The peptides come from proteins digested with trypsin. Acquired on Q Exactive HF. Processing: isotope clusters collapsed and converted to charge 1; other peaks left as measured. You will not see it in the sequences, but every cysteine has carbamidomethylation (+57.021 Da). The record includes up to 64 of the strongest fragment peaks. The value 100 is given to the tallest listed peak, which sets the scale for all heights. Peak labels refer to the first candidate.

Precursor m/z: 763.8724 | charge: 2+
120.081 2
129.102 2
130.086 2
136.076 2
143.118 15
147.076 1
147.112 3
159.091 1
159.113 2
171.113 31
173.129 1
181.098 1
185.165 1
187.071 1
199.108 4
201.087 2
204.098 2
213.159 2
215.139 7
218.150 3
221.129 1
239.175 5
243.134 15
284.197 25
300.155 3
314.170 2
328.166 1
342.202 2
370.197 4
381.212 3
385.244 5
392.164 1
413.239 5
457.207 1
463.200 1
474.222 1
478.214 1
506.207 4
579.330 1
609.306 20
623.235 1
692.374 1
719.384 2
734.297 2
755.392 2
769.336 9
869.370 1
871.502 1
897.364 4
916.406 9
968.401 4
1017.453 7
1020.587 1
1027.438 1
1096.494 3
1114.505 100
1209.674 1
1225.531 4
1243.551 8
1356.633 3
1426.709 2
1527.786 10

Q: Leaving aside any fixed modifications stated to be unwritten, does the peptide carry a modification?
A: No, none to report.

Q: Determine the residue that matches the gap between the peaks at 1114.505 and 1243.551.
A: That is a gap of 129.046, so it matches glutamate (E) (residue mass 129.043).

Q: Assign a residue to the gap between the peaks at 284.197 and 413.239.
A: The residue mass of glutamate (E) is 129.043, which matches the gap of 129.042.

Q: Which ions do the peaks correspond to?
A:
147.112  y1+
218.150  y2+
381.212  y3+
609.306  y5+
769.336  y6+
916.406  y7+
1017.453  y8+
1114.505  y9+
1243.551  y10+
1356.633  y11+
171.113  b2+
284.197  b3+
413.239  b4+
129.102  y1-H2O+
130.086  y1-NH3+
1096.494  y9-H2O+
1225.531  y10-H2O+
143.118  a2+
385.244  a4+
181.098  PT-H2O internal
185.165  VL-CO internal
199.108  PT internal
213.159  VL internal
215.139  LE-CO internal
243.134  LE internal
342.202  VLE internal
392.164  PMY internal
463.200  PMYA internal
506.207  PTFC internal
734.297  PTFCPM internal
120.081  immonium F
136.076  immonium Y

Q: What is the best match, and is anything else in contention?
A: AVLEPTFCPMYAK (secure, 99%)